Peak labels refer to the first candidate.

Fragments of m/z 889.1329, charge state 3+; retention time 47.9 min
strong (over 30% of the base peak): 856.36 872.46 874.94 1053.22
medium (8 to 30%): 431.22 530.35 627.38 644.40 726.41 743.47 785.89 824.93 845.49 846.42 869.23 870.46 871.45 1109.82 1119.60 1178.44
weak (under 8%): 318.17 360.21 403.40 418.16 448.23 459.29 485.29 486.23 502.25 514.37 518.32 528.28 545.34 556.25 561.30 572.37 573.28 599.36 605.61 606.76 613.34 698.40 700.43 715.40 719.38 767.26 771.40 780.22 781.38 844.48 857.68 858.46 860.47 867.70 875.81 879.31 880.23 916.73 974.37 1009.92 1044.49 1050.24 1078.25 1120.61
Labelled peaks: 1119.60: y10, 916.73: y17++, 1053.22: y20++ +SAD, 1109.82: y21++ +I, 1178.44: y22++ +H, 785.89: y22+++, 448.23: b4, 561.30: b5 +I, 719.38: b7 +SA, 1050.24: b20++, 1120.61: y10 iso1
Top candidate: (+43.01)-GPIHISADSLAAQNKPQQQAVYTGK - outside chance, 35%

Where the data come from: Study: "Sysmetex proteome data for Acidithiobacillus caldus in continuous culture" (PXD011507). The sample under study is from Acidithiobacillus caldus. Recorded for this sample: strain: DSM 8584; genome: GCF_000175575.2; setting: axenic continuous culture, 38 °C; medium: Mackintosh basal salt medium with 5 mM potassium tetrathionate, pH 2.0. Digestion was done with trypsin. Fragmentation by CID; spectra measured on LTQ Orbitrap Elite. MS2 resolution: low (0.5 m/z tolerance).